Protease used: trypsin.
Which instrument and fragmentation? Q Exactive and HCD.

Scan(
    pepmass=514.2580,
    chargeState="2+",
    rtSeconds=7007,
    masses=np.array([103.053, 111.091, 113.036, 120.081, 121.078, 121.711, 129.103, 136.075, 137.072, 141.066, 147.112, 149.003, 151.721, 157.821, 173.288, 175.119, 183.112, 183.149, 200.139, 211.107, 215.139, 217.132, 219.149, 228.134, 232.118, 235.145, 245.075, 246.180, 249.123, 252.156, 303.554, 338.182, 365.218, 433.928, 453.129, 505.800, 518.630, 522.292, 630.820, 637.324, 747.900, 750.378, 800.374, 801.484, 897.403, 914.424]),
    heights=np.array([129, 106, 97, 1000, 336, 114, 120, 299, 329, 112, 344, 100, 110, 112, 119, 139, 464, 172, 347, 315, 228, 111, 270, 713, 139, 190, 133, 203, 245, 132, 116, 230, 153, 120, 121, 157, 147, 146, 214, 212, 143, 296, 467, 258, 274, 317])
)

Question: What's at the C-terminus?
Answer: Lysine [K].

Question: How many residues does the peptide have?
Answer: The peptide has 8 residues.

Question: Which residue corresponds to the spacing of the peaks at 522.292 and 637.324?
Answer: Difference 115.032, in line with aspartate (D) (residue mass 115.027).

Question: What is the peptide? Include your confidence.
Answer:
1. LNYDEFVK 0.99

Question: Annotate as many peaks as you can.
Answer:
120.081 → immonium F
129.103 → y1-18
136.075 → immonium Y
147.112 → y1
200.139 → a2
211.107 → b2-17
228.134 → b2
245.075 → internal DE
246.180 → y2
522.292 → y4
637.324 → y5
800.374 → y6
897.403 → y7-17
914.424 → y7

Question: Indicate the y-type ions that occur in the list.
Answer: y1, y2, y4, y5, y6 and y7.

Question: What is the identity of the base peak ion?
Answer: For m/z 120.081, the assignment is immonium F: the immonium ion of phenylalanine.

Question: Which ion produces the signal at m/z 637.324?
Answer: The annotation at m/z 637.324 is y5, which stands for the last 5 residues (DEFVK), charge 1+.